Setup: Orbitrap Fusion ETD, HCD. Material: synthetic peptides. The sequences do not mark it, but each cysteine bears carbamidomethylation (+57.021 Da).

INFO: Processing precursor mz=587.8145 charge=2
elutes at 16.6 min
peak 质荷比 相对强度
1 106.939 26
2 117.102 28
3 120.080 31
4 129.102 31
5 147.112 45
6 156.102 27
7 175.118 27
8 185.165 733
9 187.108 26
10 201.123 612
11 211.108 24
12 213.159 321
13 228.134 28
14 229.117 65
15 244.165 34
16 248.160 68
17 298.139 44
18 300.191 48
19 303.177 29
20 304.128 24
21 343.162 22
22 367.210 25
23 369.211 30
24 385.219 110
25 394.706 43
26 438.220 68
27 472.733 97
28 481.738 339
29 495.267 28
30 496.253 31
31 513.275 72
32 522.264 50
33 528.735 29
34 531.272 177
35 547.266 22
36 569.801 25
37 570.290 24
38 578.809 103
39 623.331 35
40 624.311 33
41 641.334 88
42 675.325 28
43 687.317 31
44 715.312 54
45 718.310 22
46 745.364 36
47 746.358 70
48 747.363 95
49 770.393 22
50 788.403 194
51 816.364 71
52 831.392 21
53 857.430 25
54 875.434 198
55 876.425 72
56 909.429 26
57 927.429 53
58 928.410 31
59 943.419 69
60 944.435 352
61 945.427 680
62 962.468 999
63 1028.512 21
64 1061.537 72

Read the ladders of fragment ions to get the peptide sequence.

At charge 2+, a precursor m/z of 587.8145 gives a neutral mass of 1173.614 Da.

Starting from water plus a proton (19.018), the y series reads from the C-terminus:
y1 147.112: +128.094 = K
y2 248.160: +101.048 = T
y3 385.219: +137.059 = H
y4 513.275: +128.056 = Q
y5 641.334: +128.059 = Q
y6 788.403: +147.069 = F
y7 875.434: +87.031 = S
y8 962.468: +87.034 = S
y9 1061.537: +99.069 = V
The last y ion falls 113.08 short of MH+, which corresponds to L/I

We read the b series from the N-terminus, starting from a proton (1.007):
b2 213.159: +212.152 = a mass that would fit L/I + V
b3 300.191: +87.032 = S
b? 1028.512: +728.321 = an open gap
MH+ less water exceeds the last b ion by 128.10, corresponding to K

Answer: the peptide is LVSSFQQHTK, with calculated mass 1173.614 Da. Telling L from I takes more than these masses.

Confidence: 0.99
Labelled peaks:
962.468 → y8+
185.165 → a2+
481.738 → y8++
213.159 → b2+
875.434 → y7+
788.403 → y6+
531.272 → y9++
385.219 → y3+
578.809 → p-H2O++
472.733 → y8-H2O++
641.334 → y5+
1061.537 → y9+
513.275 → y4+
876.425 → y7+ isotope
248.160 → y2+
438.220 → y7++
522.264 → y9-H2O++
300.191 → b3+
147.112 → y1+
394.706 → y6++
623.331 → y5-H2O+
624.311 → y5-NH3+
120.080 → F immonium
129.102 → y1-H2O+
496.253 → y4-NH3+
369.211 → b4-H2O+
495.267 → y4-H2O+
187.108 → int(VS)
857.430 → y7-H2O+
367.210 → y3-H2O+
770.393 → y6-H2O+
1028.512 → b9+